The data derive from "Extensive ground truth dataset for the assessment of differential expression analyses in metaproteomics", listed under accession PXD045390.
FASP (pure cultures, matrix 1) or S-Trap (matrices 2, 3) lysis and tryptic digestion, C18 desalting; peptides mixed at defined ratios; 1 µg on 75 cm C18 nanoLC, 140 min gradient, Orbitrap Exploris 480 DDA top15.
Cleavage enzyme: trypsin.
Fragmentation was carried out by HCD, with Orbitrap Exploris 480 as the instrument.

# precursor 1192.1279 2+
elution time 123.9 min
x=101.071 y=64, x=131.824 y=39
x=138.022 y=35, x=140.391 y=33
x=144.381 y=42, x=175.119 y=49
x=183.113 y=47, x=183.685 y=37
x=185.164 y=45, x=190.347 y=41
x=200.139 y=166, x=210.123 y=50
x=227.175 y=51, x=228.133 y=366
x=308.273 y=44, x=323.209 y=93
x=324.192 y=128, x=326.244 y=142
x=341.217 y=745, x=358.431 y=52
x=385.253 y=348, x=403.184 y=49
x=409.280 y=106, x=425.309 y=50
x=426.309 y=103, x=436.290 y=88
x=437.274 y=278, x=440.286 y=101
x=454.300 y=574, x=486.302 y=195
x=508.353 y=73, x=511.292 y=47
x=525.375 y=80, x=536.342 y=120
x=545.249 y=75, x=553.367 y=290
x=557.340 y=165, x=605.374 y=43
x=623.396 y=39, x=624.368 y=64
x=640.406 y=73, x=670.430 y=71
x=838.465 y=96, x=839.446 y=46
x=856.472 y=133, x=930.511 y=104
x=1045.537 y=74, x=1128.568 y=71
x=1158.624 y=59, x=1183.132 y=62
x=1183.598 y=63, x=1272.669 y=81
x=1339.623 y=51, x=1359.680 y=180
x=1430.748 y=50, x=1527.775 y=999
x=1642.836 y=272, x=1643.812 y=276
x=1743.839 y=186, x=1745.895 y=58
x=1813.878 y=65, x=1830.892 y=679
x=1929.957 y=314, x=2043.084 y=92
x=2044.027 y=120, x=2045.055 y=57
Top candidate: QVLLVSTDPASNLDEMLATPLR
ID confidence: 0.99
Could also be: none in contention
Modified residues: none
Elemental formula: C103H175N27O35S
Calculated monoisotopic mass: 2382.2465 Da
Mass error: -2.2 ppm
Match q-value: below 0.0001
Residues the ladder does not order: Q1-V2, E15-M16, P20-L21
Explained peaks:
- a_1, 101.071
- y_1, 175.119
- a_2, 200.139
- b_2-H2O, 210.123
- LL internal, 227.175
- b_2, 228.133
- b_3-H2O, 323.209
- b_3-NH3, 324.192
- VLL internal, 326.244
- b_3, 341.217
- y_3, 385.253
- VSTD internal, 403.184
- VLLV internal, 425.309
- a_4, 426.309
- b_4-H2O, 436.290
- b_4-NH3, 437.274
- b_4, 454.300
- y_4, 486.302
- a_5, 525.375
- b_5-NH3, 536.342
- b_5, 553.367
- y_5, 557.340
- b_6, 640.406
- y_6, 670.430
- b_8-H2O, 838.465
- b_8-NH3, 839.446
- b_8, 856.472
- y_8, 930.511
- y_9, 1045.537
- y_10, 1158.624
- parent-H2O²⁺, 1183.132
- parent-NH3²⁺, 1183.598
- y_11, 1272.669
- y_12, 1359.680
- y_13, 1430.748
- y_14, 1527.775
- y_15, 1642.836
- y_16, 1743.839
- y_17-NH3, 1813.878
- y_17, 1830.892
- y_18, 1929.957